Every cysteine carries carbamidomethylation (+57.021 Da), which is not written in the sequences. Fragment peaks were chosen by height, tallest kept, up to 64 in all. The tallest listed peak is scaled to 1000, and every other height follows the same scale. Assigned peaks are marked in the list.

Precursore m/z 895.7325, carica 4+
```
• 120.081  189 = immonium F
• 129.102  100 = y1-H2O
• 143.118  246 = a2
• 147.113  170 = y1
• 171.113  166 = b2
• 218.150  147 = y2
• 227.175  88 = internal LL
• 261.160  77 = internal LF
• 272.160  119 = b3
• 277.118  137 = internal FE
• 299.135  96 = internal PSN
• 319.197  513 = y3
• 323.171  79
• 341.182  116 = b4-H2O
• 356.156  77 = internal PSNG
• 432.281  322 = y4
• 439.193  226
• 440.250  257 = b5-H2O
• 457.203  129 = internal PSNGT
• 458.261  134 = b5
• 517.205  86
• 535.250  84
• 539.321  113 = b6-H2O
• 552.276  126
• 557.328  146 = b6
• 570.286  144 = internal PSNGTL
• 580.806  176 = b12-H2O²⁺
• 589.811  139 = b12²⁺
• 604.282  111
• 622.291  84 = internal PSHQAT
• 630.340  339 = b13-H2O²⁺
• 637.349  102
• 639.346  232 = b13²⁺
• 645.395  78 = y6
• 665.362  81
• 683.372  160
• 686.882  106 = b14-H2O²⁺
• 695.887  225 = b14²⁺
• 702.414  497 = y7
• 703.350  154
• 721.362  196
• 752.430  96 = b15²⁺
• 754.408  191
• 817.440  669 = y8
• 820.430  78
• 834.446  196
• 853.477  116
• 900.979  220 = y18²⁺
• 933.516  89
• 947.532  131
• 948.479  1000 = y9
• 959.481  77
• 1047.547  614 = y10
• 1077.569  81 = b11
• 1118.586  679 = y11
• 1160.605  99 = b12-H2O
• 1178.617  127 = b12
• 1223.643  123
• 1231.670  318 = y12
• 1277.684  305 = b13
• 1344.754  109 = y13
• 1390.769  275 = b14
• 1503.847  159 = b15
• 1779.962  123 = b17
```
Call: GITSVVPSHQATVLLFEPSNGTLLAVMDGNVITAK [99%]
Modifications: none
Molecular formula: C159H263N41O50S
Calculated monoisotopic mass: 3578.9018 Da
Explained intensity: 81%
From protein: Ketimine reductase mu-crystallin (CRYM, Q14894)
Protein's organism: Homo sapiens
Order taken from the database: G1-I2, S4-V5, P7-A11, F16-E17, P18-T22, N30-V31

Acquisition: Species of origin: Homo sapiens. Sample details: material: right atrium biopsy; clinical group: mitral valve regurgitation; fraction: 5. The protease used was trypsin. Instrument = Q Exactive; fragmentation = HCD.